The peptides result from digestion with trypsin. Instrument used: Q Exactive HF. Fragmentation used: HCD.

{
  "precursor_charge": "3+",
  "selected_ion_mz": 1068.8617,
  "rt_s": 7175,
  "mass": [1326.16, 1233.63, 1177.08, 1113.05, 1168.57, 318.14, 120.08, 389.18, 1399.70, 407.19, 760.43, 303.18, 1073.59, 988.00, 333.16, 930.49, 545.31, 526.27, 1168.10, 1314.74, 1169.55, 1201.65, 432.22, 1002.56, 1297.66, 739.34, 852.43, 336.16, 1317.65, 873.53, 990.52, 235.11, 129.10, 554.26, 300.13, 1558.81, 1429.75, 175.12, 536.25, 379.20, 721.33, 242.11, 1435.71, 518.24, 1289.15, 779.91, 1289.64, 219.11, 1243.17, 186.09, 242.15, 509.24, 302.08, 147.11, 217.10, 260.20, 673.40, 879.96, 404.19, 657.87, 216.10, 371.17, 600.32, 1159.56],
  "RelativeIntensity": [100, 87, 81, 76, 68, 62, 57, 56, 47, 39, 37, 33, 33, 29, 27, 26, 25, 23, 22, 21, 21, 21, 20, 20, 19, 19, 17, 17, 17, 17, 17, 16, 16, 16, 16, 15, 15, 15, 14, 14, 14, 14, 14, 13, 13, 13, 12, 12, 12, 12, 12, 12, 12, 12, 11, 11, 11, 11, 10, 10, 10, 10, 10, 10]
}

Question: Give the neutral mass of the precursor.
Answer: Taking the proton mass 1.00728 off the m/z and then multiplying by 3 gives 3203.563 Da.

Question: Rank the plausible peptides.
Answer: {"FSTAFGQIQSYDTSIEDLQAEISKLEQR": "99%"}

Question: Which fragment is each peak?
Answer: y23(2+) (1326.16), y21(2+) (1233.63), y20(2+) (1177.08), y19(2+) (1113.05), y20-NH3(2+) (1168.57), b3-H2O (318.14), imm F (120.08), b4-H2O (389.18), y24(2+) (1399.70), b4 (407.19), y6 (760.43), y2 (303.18), y9 (1073.59), y17(2+) (988.00), int(FGQ) (333.16), y16(2+) (930.49), y4 (545.31), a5 (526.27), y11 (1314.74), y10 (1201.65), y3 (432.22), y8 (1002.56), y22(2+) (1297.66), b7 (739.34), b8 (852.43), b3 (336.16), y23-NH3(2+) (1317.65), y7 (873.53), b2 (235.11), b5 (554.26), y13 (1558.81), y12 (1429.75), y1 (175.12), b5-H2O (536.25), a4 (379.20), b7-H2O (721.33), y22-NH3(2+) (1289.15), y13(2+) (779.91), int(AF) (219.11), int(GQ) (186.09), int(QI) (242.15), b2-H2O (217.10), y5 (673.40), y15(2+) (879.96), int(AFGQ) (404.19), y11(2+) (657.87), int(QS) (216.10)